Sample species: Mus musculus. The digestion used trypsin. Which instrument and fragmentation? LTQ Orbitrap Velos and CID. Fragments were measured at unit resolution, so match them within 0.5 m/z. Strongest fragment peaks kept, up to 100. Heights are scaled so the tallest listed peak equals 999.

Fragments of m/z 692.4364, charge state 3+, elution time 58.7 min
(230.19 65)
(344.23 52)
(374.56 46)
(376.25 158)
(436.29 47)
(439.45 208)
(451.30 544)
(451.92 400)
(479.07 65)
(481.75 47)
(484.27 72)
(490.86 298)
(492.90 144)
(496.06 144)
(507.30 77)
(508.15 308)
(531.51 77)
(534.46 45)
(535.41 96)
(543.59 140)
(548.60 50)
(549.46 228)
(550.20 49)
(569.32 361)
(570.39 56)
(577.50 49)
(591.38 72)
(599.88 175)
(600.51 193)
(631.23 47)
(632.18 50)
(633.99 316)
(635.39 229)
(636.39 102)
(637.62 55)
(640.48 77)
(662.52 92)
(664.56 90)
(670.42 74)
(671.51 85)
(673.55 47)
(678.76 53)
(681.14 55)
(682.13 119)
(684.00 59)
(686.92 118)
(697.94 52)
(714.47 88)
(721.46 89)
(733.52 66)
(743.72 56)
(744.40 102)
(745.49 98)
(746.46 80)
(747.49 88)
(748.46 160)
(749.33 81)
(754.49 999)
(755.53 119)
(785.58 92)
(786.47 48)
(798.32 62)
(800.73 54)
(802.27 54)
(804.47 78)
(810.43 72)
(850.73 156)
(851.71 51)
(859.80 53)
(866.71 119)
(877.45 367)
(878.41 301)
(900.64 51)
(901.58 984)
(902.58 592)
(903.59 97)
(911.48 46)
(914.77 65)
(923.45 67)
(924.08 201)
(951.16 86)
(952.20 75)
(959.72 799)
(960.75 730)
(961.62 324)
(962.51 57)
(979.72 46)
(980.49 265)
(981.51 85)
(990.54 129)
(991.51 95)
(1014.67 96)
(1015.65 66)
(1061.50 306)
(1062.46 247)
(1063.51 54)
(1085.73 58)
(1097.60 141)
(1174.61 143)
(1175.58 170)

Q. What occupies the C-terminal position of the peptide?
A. The residue is lysine (K).

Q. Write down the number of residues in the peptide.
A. Number of residues: 12.

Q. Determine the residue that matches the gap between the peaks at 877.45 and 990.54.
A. The distance between the peaks is 113.09, which fits the residue mass of leucine or isoleucine (L/I), 113.08.

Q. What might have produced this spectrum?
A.
1. [+229.1629]-NYQLELALPAK[+229.1629]K[+229.1629] (prob. 0.99)

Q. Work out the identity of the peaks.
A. 344.23 (b1), 376.25 (y1), 451.30 (y4²⁺), 496.06 (b6²⁺), 507.30 (b2), 543.59 (y6²⁺), 599.88 (y7²⁺), 635.39 (b3), 664.56 (y8²⁺), 721.46 (y9²⁺), 733.52 (y2), 748.46 (b4), 749.33 (b4 M+1), 804.47 (y3), 850.73 (b11²⁺), 866.71 (y11²⁺), 877.45 (b5), 901.58 (y4), 902.58 (y4 M+1), 990.54 (b6), 991.51 (b6 M+1), 1014.67 (y5), 1015.65 (y5 M+1), 1061.50 (b7), 1062.46 (b7 M+1), 1085.73 (y6), 1174.61 (b8)

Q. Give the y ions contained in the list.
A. y1, y2, y3, y4, y5, y6, y7, y8, y9 and y11.

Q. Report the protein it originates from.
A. Antiviral innate immune response receptor RIG-I (Rigi, Q6Q899), residues 246 to 257.